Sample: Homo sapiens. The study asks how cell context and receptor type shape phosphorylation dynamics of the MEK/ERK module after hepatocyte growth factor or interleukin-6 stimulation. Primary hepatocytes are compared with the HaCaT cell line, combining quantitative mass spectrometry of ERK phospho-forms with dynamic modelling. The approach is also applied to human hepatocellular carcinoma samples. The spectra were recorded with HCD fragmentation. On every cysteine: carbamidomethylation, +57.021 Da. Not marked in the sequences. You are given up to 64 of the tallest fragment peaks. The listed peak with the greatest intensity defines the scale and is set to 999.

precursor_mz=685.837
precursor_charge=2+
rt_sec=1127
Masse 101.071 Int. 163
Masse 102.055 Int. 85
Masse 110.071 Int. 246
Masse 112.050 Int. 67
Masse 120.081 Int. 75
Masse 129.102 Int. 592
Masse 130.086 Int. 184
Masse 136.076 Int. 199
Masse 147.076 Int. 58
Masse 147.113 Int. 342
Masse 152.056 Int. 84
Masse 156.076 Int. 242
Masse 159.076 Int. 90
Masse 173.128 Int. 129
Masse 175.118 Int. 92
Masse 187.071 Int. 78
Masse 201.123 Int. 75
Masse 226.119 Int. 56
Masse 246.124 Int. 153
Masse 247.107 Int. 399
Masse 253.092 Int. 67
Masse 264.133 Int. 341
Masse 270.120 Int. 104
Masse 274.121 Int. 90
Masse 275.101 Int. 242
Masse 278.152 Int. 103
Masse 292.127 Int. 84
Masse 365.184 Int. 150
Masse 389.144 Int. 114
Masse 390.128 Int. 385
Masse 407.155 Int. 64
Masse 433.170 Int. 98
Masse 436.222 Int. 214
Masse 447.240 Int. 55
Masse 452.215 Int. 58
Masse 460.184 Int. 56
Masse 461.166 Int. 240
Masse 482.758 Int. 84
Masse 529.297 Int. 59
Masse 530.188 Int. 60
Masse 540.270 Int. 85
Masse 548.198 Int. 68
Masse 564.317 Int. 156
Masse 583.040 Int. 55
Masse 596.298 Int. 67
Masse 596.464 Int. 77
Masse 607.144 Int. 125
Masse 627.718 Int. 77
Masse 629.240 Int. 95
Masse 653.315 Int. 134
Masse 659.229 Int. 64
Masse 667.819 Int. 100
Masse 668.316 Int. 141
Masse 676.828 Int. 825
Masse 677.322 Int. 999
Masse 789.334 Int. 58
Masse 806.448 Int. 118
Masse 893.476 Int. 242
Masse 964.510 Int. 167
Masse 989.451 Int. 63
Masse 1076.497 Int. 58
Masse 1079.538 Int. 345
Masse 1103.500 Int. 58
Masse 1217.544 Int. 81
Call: QYDASELKASMK (confidence 99%)
Formula: C58H95N15O21S | Calculated mass: 1369.6548 Da | Share of listed intensity explained: 69% | Cleavages seen: 9 of 11 | Measured neutral mass: 1369.659 Da | Residues the ladder does not order: Q1-Y2, E6-L7
Peak assignments: 101.071: a1, 102.055: imm E, 129.102: y1-18, 130.086: y1-17, 136.076: imm Y, 147.113: y1, 159.076: int AS, 187.071: int DA, 264.133: a2, 274.121: b2-18, 275.101: b2-17, 278.152: y2, 292.127: b2, 365.184: y3, 389.144: b3-18, 390.128: b3-17, 407.155: b3, 436.222: y4, 447.240: y8^2, 460.184: b4-18, 461.166: b4-17, 482.758: y9^2, 540.270: y10^2, 548.198: b5-17, 564.317: y5, 676.828: p-18^2, 677.322: p-17^2, 789.334: b7-18, 806.448: y7, 893.476: y8, 964.510: y9, 989.451: b9-17, 1076.497: b10-17, 1079.538: y10